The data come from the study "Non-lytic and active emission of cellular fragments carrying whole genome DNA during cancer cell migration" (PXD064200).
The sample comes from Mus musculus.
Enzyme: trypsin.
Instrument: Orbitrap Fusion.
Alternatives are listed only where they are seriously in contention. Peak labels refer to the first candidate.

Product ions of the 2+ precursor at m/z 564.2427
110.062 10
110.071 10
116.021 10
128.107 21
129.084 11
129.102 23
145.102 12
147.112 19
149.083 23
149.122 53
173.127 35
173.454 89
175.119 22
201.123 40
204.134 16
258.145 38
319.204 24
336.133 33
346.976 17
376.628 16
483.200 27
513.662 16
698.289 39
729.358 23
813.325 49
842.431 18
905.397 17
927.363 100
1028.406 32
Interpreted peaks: y7 at 927.363, y6 at 813.325, b2 at 201.123, y5 at 698.289, a2 at 173.127, y2 at 336.133, y8 at 1028.406, y3 at 483.200, y1 at 175.119
Potential peptides:
1. VTNDNTFC[+58.0055]R: firm, 99%
Modified residues: carboxymethylation on C8 | Calculated mass: 1126.4713 Da | Error: -0.4 ppm | Matched intensity: 45% | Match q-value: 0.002 | Source protein: CCN family member 2 (Ccn2, P29268) | Residues: 220-228 | Order taken from the database: N5-T6